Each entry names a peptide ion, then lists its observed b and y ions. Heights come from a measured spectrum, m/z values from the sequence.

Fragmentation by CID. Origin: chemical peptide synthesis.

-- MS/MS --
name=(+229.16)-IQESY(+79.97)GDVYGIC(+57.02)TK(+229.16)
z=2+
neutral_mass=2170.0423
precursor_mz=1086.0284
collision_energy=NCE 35
mz|height|annotation
1069.591|1000|y7+
1102.466|630|b7+
970.523|580|y6+
637.354|470|y3+
807.460|450|y5+
376.276|430|y1+
1534.703|380|b11+
987.439|300|b6+
1201.534|300|b8+
1364.597|270|b9+
1241.640|230|y9+
600.355|190|b3+
471.313|180|b2+
687.387|180|b4+
750.438|150|y4+
1571.701|150|y11+
914.905|140|y13++
930.417|140|b5+
1184.618|120|y8+
343.254|110|b1+
1694.733|110|b12+
1421.619|100|b10+
1795.781|100|b13+
1484.669|80|y10+
786.354|70|y11++
477.323|60|y2+
742.838|50|y10++
1828.803|50|y13+
621.323|40|y9++
850.876|10|y12++

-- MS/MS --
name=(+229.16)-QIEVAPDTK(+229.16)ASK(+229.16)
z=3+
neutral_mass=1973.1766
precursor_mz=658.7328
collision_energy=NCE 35
mz|height|annotation
496.829|1000|y5++
638.387|560|y8++
982.541|400|b7+
602.869|230|y7++
752.443|220|y10++
687.922|210|y9++
770.461|210|b5+
808.985|200|y11++
358.229|160|b1+
600.355|160|b3+
699.424|130|b4+
720.927|80|b9++
471.313|70|b2+
534.345|70|y3+
376.276|60|y1+
799.961|50|b11++
1204.730|50|y7+
446.305|40|y4++
463.308|40|y2+
756.445|30|b10++
554.342|20|y6++
891.603|20|y4+
1275.767|10|y8+

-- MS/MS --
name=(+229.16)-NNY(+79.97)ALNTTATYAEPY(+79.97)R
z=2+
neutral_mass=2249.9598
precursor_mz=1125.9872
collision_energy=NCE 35
mz|height|annotation
515.201|1000|y3+
1736.773|710|b13+
979.392|570|y7+
1050.429|560|y8+
878.344|530|y6+
715.281|390|y5+
885.407|360|b5+
1366.568|350|y11+
701.286|320|b3+
1607.730|320|b12+
999.450|310|b6+
1252.525|280|y10+
1151.477|230|y9+
772.323|210|b4+
1100.498|170|b7+
1479.652|160|y12+
1550.689|160|y13+
644.244|150|y4+
626.766|120|y10++
1272.582|120|b9+
1536.693|110|b11+
458.256|70|b2+
1907.761|70|y15+
1201.545|60|b8+
344.213|50|b1+
1793.718|50|y14+
418.149|40|y2+
1373.630|40|b10+
954.384|30|y15++
683.787|20|y11++
897.363|20|y14++
576.242|10|y9++

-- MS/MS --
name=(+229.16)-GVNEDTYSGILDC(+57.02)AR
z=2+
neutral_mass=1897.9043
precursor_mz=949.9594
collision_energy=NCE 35
mz|height|annotation
744.373|1000|b5+
1155.546|800|y10+
406.187|500|y3+
1493.732|490|b12+
1513.659|210|y13+
1265.621|200|b10+
891.435|190|y8+
1270.573|160|y11+
1008.484|150|b7+
1152.537|140|b9+
629.346|130|b4+
845.420|120|b6+
1378.705|120|b11+
1054.499|110|y9+
500.303|100|b3+
804.403|100|y7+
1095.516|100|b8+
521.214|70|y4+
1399.616|70|y12+
386.260|60|b2+
634.298|60|y5+
1724.800|60|b14+
287.192|50|b1+
747.382|40|y6+
1612.727|30|y14+
635.790|20|y11++
806.867|20|y14++
1653.763|20|b13+
757.333|10|y13++

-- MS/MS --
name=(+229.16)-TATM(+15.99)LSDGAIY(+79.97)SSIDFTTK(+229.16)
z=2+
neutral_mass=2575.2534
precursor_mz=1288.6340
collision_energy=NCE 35
mz|height|annotation
1611.787|1000|y12+
965.481|800|b7+
725.440|530|y4+
1370.644|250|y9+
840.466|240|y5+
1851.828|240|b15+
1127.615|170|y8+
1093.540|160|b9+
1206.624|160|b10+
1040.583|140|y7+
477.323|110|y2+
1483.728|110|y10+
1726.814|100|y13+
376.276|90|y1+
578.371|90|y3+
763.422|90|b5+
850.454|90|b6+
1449.653|90|b11+
1022.503|80|b8+
1037.486|80|y16++
1554.765|80|y11+
503.303|70|b3+
650.338|60|b4+
953.551|60|y6+
1123.529|60|y18++
1813.846|60|y14+
863.911|50|y13++
907.427|40|y14++
1736.802|40|b14+
1926.930|40|y15+
1998.897|40|b16+
402.255|30|b2+
1536.685|30|b12+
742.368|20|y10++
777.886|20|y11++
806.397|20|y12++
1088.010|20|y17++

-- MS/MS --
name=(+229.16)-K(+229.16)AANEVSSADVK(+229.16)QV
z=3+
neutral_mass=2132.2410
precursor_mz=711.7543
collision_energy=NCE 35
mz|height|annotation
486.798|1000|b5++
716.396|702|b10++
536.332|572|b6++
1062.599|464|y8+
817.498|417|y5+
603.403|381|y3+
579.848|357|b7++
623.364|345|b8++
975.567|226|y7+
658.465|214|b2+
888.535|202|y6+
944.559|202|b12++
765.930|179|b11++
422.276|167|b4++
1161.668|119|y9+
972.588|107|b5+
365.255|83|b3++
1071.656|83|b6+
587.428|60|b1+
329.736|48|b2++
351.739|48|y4++
729.502|48|b3+
294.218|36|b1++
488.287|36|y7++
843.545|36|b4+
1431.784|36|b10+
581.337|24|y9++
645.859|24|y10++
1158.688|24|b7+
1290.710|24|y10+
1404.753|24|y11+

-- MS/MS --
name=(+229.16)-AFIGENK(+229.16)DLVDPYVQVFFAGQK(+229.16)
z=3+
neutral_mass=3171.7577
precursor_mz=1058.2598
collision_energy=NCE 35
mz|height|annotation
830.969|1000|b11++
1512.841|250|y11+
667.379|170|b8++
773.456|90|b10++
926.530|90|y6+
561.356|60|y3+
1197.659|60|b17++
779.461|50|y5+
961.027|50|b13++
1124.125|50|b16++
1153.657|50|y8+
1306.710|50|y19++
632.393|40|y4+
723.922|40|b9++
1010.561|40|b14++
1025.598|40|y7+
1074.591|40|b15++
1271.193|40|b18++
1660.931|40|b11+
448.276|20|b2+
747.424|20|b5+
1213.678|20|y17++
1252.725|20|y9+
1545.904|20|b10+
1627.868|20|y12+
376.276|10|y1+
618.381|10|b4+
1436.786|10|y21++
1840.021|10|y14+

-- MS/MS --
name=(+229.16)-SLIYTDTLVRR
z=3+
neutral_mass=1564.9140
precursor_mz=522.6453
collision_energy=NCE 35
mz|height|annotation
322.714|1000|y5++
706.434|460|b4+
696.408|390|b10++
922.508|350|b6+
543.370|320|b3+
430.286|210|b2+
175.119|120|y1+
644.420|80|y5+
380.227|40|y6++
512.283|30|y8++
625.367|30|y10++
807.481|30|b5+
1023.558|30|y8+
317.202|20|b1+
331.220|20|y2+
568.825|20|y9++
759.447|20|y6+

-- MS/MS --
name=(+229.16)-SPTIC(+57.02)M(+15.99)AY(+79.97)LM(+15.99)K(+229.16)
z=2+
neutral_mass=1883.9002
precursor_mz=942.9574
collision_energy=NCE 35
mz|height|annotation
879.425|1000|y4+
628.387|120|b4+
784.860|120|y10++
376.276|90|y1+
317.202|80|b1+
1568.713|60|y10+
1257.528|50|y7+
1509.639|50|b10+
629.268|40|y7++
636.395|40|y3+
788.417|40|b5+
515.303|30|b3+
935.453|30|b6+
1097.497|30|y6+
414.255|20|b2+
523.311|20|y2+
1370.612|20|y8+
1471.660|20|y9+
736.333|10|y9++
950.462|10|y5+
1006.490|10|b7+
1249.520|10|b8+
1362.604|10|b9+

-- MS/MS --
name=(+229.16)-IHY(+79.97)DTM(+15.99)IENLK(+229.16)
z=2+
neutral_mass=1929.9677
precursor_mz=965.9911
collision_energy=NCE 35
mz|height|annotation
838.370|1000|b4+
376.276|800|y1+
1093.612|600|y7+
603.403|530|y3+
489.360|360|y2+
845.529|330|y5+
1555.707|330|b10+
1328.579|320|b8+
732.445|310|y4+
343.254|260|b1+
794.868|240|y10++
1588.728|240|y10+
939.417|230|b5+
1199.537|200|b7+
480.313|150|b2+
723.343|150|b3+
1442.622|130|b9+
1086.453|110|b6+
1208.639|90|y8+
1451.669|80|y9+
778.357|60|b10++
721.815|50|b9++
992.565|50|y6+
664.793|40|b8++
543.730|30|b6++
470.212|20|b5++
604.823|10|y8++

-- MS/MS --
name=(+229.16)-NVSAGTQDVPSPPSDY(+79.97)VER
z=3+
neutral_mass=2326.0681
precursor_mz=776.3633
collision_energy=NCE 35
mz|height|annotation
613.758|1000|y10++
1101.574|600|b9+
521.716|490|y8++
759.420|270|b6+
761.287|260|y5+
1226.509|260|y10+
663.292|140|y11++
1002.505|130|b8+
720.806|110|y12++
646.260|80|y4+
1285.659|80|b11+
848.319|70|y6+
945.371|70|y7+
1042.424|70|y8+
530.314|60|b3+
601.351|60|b4+
887.478|60|b7+
443.282|50|b2+
473.189|50|y7++
658.372|40|b5+
565.232|30|y9++
899.388|30|y16++
942.904|30|y17++
992.438|30|y18++
344.213|20|b1+
381.147|20|y5++
403.230|20|y3+
835.359|20|y14++
1129.456|20|y9+

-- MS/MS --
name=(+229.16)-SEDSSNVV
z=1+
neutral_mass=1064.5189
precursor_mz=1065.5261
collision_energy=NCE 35
mz|height|annotation
948.447|1000|b7+
849.379|690|b6+
561.272|530|b3+
735.336|120|b5+
648.304|100|b4+
446.245|70|b2+
418.230|20|y4+
317.202|10|b1+
620.289|10|y6+

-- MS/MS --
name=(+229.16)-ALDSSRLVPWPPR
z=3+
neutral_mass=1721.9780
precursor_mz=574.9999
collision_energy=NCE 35
mz|height|annotation
597.841|1000|y10++
529.318|470|b3+
652.357|170|y5+
536.322|160|b8++
677.888|130|b10++
430.245|110|b6++
554.325|100|y9++
584.848|100|b9++
774.940|90|b12++
376.216|70|y6++
369.224|50|y3+
486.787|50|b7++
864.509|50|y7+
510.809|40|y8++
616.350|40|b4+
655.354|40|y11++
726.414|40|b11++
751.425|40|y6+
175.119|30|y1+
301.207|30|b1+
703.382|30|b5+
711.896|30|y12++
326.682|20|y5++
414.291|20|b2+

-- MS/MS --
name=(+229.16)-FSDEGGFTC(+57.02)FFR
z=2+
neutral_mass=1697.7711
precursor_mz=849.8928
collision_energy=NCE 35
mz|height|annotation
1120.488|1000|y9+
579.298|980|b3+
991.445|340|y8+
1322.547|250|y11+
708.340|240|b4+
822.383|200|b6+
969.452|130|b7+
1070.499|110|b8+
1524.667|110|b11+
377.239|100|b1+
1230.530|80|b9+
1235.515|80|y10+
464.271|70|b2+
1377.598|70|b10+
765.362|60|b5+
730.334|50|y5+
629.286|40|y4+
877.403|30|y6+
934.424|30|y7+
322.187|20|y2+
469.256|20|y3+